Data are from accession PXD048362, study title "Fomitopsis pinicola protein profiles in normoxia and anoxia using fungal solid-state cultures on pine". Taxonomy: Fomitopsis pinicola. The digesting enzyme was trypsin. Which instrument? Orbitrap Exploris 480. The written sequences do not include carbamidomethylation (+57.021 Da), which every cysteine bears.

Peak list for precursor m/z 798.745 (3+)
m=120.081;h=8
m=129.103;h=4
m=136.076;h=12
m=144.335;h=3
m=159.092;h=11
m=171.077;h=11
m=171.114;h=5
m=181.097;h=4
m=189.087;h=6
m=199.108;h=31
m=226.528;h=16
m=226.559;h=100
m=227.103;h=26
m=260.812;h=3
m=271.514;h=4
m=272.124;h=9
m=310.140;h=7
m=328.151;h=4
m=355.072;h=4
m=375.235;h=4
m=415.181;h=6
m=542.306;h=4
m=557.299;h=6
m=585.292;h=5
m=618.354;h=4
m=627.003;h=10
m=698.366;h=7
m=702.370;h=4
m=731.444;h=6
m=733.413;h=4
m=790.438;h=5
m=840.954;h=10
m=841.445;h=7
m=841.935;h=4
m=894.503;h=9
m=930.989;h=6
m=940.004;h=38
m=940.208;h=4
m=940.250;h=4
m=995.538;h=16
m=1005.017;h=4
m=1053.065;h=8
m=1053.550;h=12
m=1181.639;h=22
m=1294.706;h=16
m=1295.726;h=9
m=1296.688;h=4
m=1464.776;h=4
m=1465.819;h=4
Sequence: TSTPEPTTDGIIWTYLKDVTR, probability 0.99
PTMs: none
Theoretical neutral mass: 2393.2115 Da
Intensity explained: 43%
Bond coverage: 12 of 20
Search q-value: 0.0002
Precursor neutral mass: 2393.213 Da
Order not fixed by the main ion series: T1-S2, P4-E5, P6-T7, D9-I11, K17-D18, V19-R21
What each peak is:
136.076: immonium Y
159.092: immonium W
171.077: b2-H2O
189.087: b2
272.124: b3-H2O
310.140: int TPE-H2O
328.151: int TPE
375.235: y3
415.181: int STPE
585.292: int PTTDGI
618.354: y5
702.370: y18 3+
731.444: y6
790.438: y13 2+
840.954: y14 2+
894.503: y7
930.989: y16-H2O 2+
940.004: y16 2+
995.538: y8
1053.065: y18 2+
1181.639: y9
1294.706: y10